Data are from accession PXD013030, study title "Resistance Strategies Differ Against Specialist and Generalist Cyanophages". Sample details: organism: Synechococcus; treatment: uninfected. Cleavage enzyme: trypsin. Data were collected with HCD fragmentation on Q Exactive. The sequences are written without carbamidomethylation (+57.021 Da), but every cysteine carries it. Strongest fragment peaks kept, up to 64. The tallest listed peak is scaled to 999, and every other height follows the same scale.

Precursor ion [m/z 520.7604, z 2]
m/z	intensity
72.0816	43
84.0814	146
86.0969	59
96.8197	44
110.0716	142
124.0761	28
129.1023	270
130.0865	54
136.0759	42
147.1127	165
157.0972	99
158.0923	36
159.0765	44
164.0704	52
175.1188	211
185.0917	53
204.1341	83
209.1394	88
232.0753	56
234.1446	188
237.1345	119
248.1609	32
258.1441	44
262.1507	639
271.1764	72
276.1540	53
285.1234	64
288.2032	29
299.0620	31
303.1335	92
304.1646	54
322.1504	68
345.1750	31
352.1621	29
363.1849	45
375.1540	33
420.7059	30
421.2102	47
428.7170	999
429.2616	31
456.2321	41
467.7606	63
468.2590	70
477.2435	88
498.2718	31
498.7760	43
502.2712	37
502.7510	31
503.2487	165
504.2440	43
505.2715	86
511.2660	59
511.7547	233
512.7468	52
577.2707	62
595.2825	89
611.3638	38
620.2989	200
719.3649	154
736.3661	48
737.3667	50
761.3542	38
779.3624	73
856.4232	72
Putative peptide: SPHVDKDSR - confident
Mods: none | Cleavages seen: 7 of 8 | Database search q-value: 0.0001 | Precursor neutral mass: 1039.506 Da | Order not fixed by the main ion series: K6-D7
Matched peaks:
immonium V 72.08
immonium K-NH3 84.08
immonium H 110.07
a2 157.10
y1-NH3 158.09
y1 175.12
b2 185.09
internal HV-CO 209.14
internal HV 237.13
y2 262.15
b3 322.15
internal HVD 352.16
y7 2+ 428.72
y8 2+ 477.24
y4 505.27
parent-H2O 2+ 511.75
y5 620.30
y6 719.36
b7-H2O 761.35
b7 779.36
y7 856.42